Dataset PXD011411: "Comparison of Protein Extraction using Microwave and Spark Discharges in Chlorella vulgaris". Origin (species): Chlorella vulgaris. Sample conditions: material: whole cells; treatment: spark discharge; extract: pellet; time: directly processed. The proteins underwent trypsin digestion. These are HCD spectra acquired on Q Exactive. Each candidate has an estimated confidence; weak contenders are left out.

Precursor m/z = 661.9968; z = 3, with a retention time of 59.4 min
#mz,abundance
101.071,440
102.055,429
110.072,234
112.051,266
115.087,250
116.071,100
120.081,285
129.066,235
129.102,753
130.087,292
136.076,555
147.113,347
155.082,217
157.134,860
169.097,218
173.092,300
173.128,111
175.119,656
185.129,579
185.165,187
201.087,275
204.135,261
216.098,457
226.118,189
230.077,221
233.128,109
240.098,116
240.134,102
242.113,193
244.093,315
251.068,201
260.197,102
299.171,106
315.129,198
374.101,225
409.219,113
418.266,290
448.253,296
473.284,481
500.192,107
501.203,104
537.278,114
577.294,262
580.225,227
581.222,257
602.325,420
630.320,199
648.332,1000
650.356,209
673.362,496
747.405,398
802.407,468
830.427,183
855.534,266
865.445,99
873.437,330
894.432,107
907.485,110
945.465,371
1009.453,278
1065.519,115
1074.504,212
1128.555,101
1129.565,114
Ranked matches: {"SGPYEKPPPSAAEAEGLQR": "90%"}
Elemental formula: C86H134N24O30 | Calculated monoisotopic mass: 1982.9698 Da | Error: -0.6 ppm | Backbone bonds with an ion: 8 of 18 | Protein: Uncharacterized protein (D9Q98_003956, A0A9D4YXY1) | Organism: Chlorella vulgaris | Precursor neutral mass: 1982.969 Da | Termini: one end was not made by the enzyme
Assigned peaks:
101.071: immonium Q
102.055: immonium E
136.076: immonium Y
175.119: y1
242.113: b3
299.171: GLQ internal
473.284: y4
602.325: y5
673.362: y6
802.407: y7
873.437: y8
1128.555: y11
1129.565: y11 isotope